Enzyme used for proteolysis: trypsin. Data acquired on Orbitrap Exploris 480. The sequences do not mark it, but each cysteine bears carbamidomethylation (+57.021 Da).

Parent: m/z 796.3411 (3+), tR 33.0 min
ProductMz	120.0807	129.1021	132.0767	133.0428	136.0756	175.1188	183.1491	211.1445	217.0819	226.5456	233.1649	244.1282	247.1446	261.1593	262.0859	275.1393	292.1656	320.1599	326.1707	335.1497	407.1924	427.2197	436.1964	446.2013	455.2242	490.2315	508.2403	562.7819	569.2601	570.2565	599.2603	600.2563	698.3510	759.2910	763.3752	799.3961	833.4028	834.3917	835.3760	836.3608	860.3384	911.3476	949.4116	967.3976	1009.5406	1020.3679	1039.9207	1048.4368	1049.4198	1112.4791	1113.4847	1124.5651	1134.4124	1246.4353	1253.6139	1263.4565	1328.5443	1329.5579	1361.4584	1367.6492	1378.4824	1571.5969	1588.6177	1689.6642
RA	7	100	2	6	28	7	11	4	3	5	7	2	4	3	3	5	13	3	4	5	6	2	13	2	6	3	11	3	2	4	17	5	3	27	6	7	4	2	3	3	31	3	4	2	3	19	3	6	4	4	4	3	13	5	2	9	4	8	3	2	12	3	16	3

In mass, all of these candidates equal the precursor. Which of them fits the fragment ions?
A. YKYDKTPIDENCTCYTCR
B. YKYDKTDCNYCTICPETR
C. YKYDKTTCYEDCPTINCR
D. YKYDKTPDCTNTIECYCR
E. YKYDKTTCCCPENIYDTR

(A)

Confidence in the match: near certain, 99%
Fragment assignments: {"175.1188": "y1", "335.1497": "y2", "436.1964": "y3", "599.2603": "y4", "759.2910": "y5", "860.3384": "y6", "1020.3679": "y7", "1134.4124": "y8", "1263.4565": "y9", "1378.4824": "y10", "1588.6177": "y12", "1689.6642": "y13", "1048.4368": "y16^2+", "1112.4791": "y17^2+", "292.1656": "b2", "455.2242": "b3", "570.2565": "b4", "698.3510": "b5", "799.3961": "b6", "1009.5406": "b8", "1124.5651": "b9", "562.7819": "b9^2+", "1253.6139": "b10", "1367.6492": "b11", "1246.4353": "y9-NH3", "1361.4584": "y10-NH3", "1571.5969": "y12-NH3", "1039.9207": "y16-NH3^2+", "275.1393": "b2-NH3", "183.1491": "int(PI-CO)", "211.1445": "int(PI)", "244.1282": "int(DK)", "262.0859": "int(CT)", "326.1707": "int(PID)", "407.1924": "int(KYD)", "427.2197": "int(TPID)", "508.2403": "int(YDKT)", "569.2601": "int(PIDEN)", "133.0428": "C(cam) immonium", "136.0756": "Y immonium"}